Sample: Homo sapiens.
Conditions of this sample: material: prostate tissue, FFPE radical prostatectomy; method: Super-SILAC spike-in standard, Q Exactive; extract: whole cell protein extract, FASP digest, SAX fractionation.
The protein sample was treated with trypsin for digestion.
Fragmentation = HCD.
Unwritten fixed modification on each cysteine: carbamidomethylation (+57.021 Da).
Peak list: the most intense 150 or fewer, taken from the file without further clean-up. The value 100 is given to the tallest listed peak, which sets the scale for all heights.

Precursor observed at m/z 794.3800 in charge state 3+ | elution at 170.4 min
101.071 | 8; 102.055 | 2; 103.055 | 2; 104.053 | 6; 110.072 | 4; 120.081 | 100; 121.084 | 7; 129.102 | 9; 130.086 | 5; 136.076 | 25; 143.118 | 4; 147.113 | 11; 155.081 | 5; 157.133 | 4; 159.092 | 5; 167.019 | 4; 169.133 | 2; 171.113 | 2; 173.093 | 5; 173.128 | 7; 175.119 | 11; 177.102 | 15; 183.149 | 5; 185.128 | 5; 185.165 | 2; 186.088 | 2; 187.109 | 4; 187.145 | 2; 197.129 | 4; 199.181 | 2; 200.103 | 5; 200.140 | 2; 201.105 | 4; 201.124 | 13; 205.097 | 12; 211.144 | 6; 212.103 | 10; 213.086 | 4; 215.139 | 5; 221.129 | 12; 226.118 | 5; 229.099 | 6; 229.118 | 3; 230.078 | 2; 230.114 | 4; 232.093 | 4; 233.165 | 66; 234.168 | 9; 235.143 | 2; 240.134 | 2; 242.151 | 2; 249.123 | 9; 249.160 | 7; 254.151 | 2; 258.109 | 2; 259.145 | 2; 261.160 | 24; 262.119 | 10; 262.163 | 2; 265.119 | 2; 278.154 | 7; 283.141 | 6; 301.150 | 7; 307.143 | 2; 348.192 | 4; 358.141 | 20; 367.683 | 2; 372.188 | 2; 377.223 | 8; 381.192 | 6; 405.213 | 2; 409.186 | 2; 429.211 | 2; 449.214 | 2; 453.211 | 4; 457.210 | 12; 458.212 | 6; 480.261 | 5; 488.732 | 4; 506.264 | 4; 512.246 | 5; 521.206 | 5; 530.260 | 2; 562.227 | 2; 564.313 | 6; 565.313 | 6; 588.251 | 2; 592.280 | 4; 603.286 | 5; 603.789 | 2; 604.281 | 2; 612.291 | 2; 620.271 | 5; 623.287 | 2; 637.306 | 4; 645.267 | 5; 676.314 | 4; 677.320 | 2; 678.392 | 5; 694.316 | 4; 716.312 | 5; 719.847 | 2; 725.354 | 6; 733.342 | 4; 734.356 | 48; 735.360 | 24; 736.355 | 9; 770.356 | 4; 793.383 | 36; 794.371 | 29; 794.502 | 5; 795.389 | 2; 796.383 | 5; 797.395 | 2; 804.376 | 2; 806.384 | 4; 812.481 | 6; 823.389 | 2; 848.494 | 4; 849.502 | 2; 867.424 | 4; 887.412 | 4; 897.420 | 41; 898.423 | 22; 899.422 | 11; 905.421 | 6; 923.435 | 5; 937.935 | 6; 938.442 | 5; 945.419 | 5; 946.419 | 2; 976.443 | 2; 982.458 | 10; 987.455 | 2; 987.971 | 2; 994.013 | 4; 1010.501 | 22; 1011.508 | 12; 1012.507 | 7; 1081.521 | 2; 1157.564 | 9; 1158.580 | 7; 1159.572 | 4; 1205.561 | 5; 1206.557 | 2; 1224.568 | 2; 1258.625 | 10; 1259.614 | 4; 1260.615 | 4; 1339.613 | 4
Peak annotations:
- 120.081: imm F
- 233.165: a2
- 734.356: y6
- 897.420: y7
- 136.076: imm Y
- 735.360: y6 isotope
- 261.160: b2
- 898.423: y7 isotope
- 1010.501: y8
- 358.141: internal PME
- 201.124: internal IS
- 457.210: internal PMEV
- 221.129: internal TF-CO
- 1011.508: y8 isotope
- 147.113: y1
- 899.422: y7 2nd isotope
- 212.103: internal QT-H2O
- 1258.625: y10
- 1157.564: y9
- 129.102: y1-H2O
- 249.123: internal TF
- 234.168: a2 isotope
- 377.223: y3
- 101.071: imm Q
- 278.154: y2
- 173.128: internal IS-CO
- 1012.507: y8 2nd isotope
- 121.084: imm F isotope
- 301.150: internal TAQ
- 283.141: internal TAQ-H2O
- 104.053: imm M
- 905.421: b10-H2O
- 229.099: internal PM
- 458.212: internal PMEV isotope
- 130.086: y1-NH3
- 1205.561: b13-H2O
- 200.103: internal AQ
- 155.081: internal AT-H2O
- 173.093: internal AT
- 521.206: internal YPME
- 620.271: y5-NH3
- 923.435: b10
- 676.314: b7-H2O
- 230.114: internal QT
- 348.192: b3
- 506.264: y4
- 694.316: b7
- 733.342: b8-H2O
- 232.093: internal SGS
- 201.105: internal PM-CO
- 637.306: y5
- 229.118: internal EV
- 449.214: y7^2
- 677.320: b7-H2O isotope
- 372.188: internal ATAQ
- 804.376: b9-H2O
- 623.287: b6
- 1206.557: b13-H2O isotope
- 102.055: imm E
- 405.213: b4
- 262.163: b2 isotope
- 367.683: y6^2
- 588.251: internal PMEVM
Hits:
1. FISGSMAGATAQTFIYPMEVMK via the M+1 peak - 0.85
2. something else - 0.15
Modified residues: none; Molecular formula: C107H166N24O31S3; Intensity explained: 63%; Backbone bonds with an ion: 16 of 21; Organism: Homo sapiens; Observed mass: 2380.118 Da (M+1 peak)